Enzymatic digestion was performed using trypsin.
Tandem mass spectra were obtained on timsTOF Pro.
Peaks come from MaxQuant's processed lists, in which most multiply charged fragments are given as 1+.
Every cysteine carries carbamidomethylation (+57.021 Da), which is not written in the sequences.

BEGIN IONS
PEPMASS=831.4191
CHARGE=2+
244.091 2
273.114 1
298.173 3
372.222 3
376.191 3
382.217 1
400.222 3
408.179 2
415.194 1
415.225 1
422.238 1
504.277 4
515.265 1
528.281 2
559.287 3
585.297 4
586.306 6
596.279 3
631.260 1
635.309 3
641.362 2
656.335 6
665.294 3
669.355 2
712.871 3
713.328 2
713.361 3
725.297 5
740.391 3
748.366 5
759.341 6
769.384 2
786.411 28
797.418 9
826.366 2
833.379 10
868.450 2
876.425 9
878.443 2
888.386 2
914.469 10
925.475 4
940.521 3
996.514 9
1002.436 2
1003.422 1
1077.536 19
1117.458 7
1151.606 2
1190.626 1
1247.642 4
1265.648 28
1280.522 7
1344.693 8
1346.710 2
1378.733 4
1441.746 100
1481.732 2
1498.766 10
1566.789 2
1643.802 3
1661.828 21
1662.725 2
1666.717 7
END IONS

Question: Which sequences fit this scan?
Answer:
* YGPPGIYQPGQITDR [0.99]

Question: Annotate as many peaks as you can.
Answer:
* 504.277 = y4
* 786.411 = y7
* 914.469 = y8
* 1077.536 = y9
* 1190.626 = y10
* 1247.642 = y11
* 1344.693 = y12
* 1441.746 = y13
* 1498.766 = y14
* 415.194 = b4
* 748.366 = b7
* 876.425 = b8
* 769.384 = y7-NH3
* 1481.732 = y14-NH3
* 1661.828 = parent
* 400.222 = GQIT internal
* 528.281 = PPGIY internal
* 559.287 = PGIYQ internal

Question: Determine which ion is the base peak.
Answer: m/z 1441.746 is due to y13, that is, the last 13 residues (PPGIYQPGQITDR), charge 1+.

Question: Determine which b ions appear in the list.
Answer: b4, b7 and b8.